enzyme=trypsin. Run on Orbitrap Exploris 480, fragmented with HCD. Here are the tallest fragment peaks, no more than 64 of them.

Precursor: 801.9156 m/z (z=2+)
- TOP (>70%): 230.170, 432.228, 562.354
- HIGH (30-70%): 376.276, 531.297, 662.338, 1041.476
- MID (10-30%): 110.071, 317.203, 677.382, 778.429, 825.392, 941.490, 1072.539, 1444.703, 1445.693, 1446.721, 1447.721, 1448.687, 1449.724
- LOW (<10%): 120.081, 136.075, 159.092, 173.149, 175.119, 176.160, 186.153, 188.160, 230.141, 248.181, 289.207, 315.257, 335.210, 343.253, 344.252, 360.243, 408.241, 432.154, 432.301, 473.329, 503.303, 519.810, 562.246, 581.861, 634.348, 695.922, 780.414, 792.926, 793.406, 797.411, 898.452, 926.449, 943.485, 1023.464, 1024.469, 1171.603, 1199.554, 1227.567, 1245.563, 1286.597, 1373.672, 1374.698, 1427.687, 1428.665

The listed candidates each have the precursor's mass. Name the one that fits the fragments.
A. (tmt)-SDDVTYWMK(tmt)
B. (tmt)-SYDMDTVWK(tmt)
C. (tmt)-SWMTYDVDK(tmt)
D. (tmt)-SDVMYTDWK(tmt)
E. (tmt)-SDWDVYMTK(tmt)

D ((tmt)-SDVMYTDWK(tmt)). Series b and y, matched ions: 5 for A, 5 for B, 3 for C, 13 for D and 5 for E.

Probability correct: 0.99
Matched peaks: imm. Y (136.075), imm. W (159.092), intact tag (230.170), a1 (289.207), b1 (317.203), y1 (376.276), b2 (432.228), a3 (503.303), b3 (531.297), y2 (562.354), a4 (634.348), b4 (662.338), y3 (677.382), y4 (778.429), precursor-NH3++ (793.406), a6 (898.452), b6 (926.449), y5 (941.490), b7-H2O (1023.464), b7 (1041.476), y6 (1072.539), y7 (1171.603)